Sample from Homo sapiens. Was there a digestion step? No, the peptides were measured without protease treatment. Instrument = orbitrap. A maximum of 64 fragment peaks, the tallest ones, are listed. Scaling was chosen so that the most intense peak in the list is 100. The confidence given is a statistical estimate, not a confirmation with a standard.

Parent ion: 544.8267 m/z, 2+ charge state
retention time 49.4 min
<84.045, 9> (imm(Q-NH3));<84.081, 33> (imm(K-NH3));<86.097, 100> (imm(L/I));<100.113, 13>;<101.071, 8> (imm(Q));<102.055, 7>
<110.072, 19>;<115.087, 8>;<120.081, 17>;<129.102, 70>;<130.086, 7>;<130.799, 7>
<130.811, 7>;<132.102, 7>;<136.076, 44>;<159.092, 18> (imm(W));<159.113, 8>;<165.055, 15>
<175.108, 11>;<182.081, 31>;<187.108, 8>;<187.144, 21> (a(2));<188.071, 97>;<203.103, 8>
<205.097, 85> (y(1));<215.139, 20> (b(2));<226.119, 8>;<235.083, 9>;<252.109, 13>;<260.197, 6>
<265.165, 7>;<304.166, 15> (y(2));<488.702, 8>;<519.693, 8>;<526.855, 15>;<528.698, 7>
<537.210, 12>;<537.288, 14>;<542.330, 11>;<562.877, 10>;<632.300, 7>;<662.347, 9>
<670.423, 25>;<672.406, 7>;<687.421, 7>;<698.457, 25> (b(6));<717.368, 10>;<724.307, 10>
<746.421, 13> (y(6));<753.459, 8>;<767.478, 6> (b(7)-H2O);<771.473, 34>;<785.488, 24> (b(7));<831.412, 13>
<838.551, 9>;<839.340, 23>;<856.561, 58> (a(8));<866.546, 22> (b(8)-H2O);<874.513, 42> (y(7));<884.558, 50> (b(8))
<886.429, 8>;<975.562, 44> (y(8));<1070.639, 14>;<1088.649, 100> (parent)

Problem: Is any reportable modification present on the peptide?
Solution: No, nothing to report.

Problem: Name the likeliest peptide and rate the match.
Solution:
- ITKKQVSVW [0.99]

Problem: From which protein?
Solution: 5-aminolevulinate synthase, non-specific, mitochondrial (ALAS1, P13196), residues 240 to 248.

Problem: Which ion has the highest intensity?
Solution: The ion at m/z 86.097 is imm(L/I), corresponding to the immonium ion of leucine or isoleucine.

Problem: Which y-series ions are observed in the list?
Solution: y1, y2, y6, y7 and y8.

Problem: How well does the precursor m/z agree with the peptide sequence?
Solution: Taking 544.8268 as the calculated m/z, the error equals -0.1 ppm.